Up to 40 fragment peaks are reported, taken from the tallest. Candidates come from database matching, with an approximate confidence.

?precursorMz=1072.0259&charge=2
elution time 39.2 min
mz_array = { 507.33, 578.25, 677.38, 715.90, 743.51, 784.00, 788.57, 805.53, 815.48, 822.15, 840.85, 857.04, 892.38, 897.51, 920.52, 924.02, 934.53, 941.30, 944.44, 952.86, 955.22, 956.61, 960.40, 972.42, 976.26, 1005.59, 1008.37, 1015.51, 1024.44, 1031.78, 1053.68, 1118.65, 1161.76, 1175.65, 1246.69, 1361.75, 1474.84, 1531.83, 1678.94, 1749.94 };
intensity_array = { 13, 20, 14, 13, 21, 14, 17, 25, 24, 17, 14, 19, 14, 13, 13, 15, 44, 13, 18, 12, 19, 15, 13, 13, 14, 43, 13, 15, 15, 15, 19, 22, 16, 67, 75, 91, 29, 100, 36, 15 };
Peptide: YTEAFGLDAGLAEQVAFGQR
Confidence: near certain, 99%
PTMs: none | Mass error: -0.4 ppm | Explained intensity: 61% | Cleavages seen: 14 of 19 | Observed mass: 2142.037 Da | Residues whose order the peaks leave open: Y1-E3, F17-R20
Annotation: 507.33 y4, 578.25 y5, 677.38 y6, 805.53 y7, 934.53 y8, 1005.59 y9, 1118.65 y10, 1175.65 y11, 1246.69 y12, 1361.75 y13, 1474.84 y14, 1531.83 y15, 1678.94 y16, 1749.94 y17, 897.51 b8

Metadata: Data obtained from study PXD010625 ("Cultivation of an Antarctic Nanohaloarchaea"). The sample: run type: fraction series; organism: Candidatus Nanohaloarchaeum antarcticus with Halorubrum lacusprofundi (enrichment co-culture); material: cells (whole cell protein extract); extract: SDS-PAGE gel slice, in-gel trypsin digest; fraction: gel slice 95-175 kDa. Digestion was done with trypsin. These spectra were measured on Orbitrap Fusion Lumos. Expect fragment mass errors of up to 0.5 m/z.